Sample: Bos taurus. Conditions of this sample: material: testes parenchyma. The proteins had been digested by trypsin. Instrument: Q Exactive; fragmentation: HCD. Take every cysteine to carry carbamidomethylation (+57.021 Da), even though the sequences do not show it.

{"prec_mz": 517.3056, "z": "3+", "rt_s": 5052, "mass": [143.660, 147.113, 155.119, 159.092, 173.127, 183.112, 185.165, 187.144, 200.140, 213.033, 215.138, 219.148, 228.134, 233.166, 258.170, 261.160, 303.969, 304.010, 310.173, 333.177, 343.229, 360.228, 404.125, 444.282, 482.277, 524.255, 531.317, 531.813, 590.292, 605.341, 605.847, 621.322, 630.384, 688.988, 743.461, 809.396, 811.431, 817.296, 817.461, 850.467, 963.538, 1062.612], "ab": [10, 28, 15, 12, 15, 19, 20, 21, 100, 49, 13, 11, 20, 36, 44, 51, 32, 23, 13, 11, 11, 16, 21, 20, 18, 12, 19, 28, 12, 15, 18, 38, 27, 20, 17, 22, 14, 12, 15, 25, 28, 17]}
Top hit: NILFVITKPDVYK (very high, 99%)
Modifications: none | Theoretical neutral mass: 1548.8916 Da | Mass error: +2.2 ppm | Explained intensity: 38% | Bonds covered: 8 of 12 | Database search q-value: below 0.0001 | Protein: Nascent polypeptide-associated complex subunit alpha (NACA, Q5E9A1) | Species: Bos taurus | Neutral mass: 1548.895 Da | Residues the ladder does not order: N1-I2, T7-K8, P9-V11
Labelled peaks:
200.14 → a2
621.32 → y5
531.81 → y9^2+
147.11 → y1
963.54 → y8
850.47 → y7
228.13 → b2
482.28 → y8^2+
605.85 → y10^2+ M+1
1062.61 → y9
360.23 → internal LFV
605.34 → y10^2+
310.17 → y2
Another precursor seems to contribute: HEVTGWVLVSPLSK/3 at m/z 517.96, with y4 444.28, y6 630.38, y7 743.46, b7 809.40